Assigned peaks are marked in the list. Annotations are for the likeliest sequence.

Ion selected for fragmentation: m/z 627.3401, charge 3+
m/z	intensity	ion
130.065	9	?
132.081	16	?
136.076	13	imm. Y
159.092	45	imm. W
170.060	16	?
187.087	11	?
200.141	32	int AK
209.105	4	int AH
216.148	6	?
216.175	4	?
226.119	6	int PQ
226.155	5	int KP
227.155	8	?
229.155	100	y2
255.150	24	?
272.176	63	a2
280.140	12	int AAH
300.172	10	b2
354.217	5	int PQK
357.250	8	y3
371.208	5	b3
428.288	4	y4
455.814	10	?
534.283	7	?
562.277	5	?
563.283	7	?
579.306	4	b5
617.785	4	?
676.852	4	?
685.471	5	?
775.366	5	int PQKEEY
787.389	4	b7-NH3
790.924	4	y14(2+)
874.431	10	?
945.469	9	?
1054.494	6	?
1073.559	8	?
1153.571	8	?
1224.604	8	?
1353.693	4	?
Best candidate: WIAAHPQKEEYVAKPL (prob. 0.90)
Elemental formula: C89H134N22O23; Calculated monoisotopic mass: 1878.9992 Da; Share of listed intensity explained: 64%; Bond coverage: 6 of 15; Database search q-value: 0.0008; Taxon: Hermetia illucens; Precursor neutral mass: 1878.998 Da; Order not fixed by the main ion series: W1-I2, A4-H5, P6-V12, P15-L16

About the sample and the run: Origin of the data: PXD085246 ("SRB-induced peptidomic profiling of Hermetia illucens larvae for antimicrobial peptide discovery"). The biological source of the sample is Hermetia illucens. Sample conditions: material: whole larvae; time: fifth-instar larvae, 24 h after challenge; treatment: untreated control; extract: 8 M urea lysate, ultrafiltration filtrate (peptides). Digestion: none; peptides measured without protease treatment. Spectra were acquired by HCD fragmentation; the instrument was Q Exactive HF-X.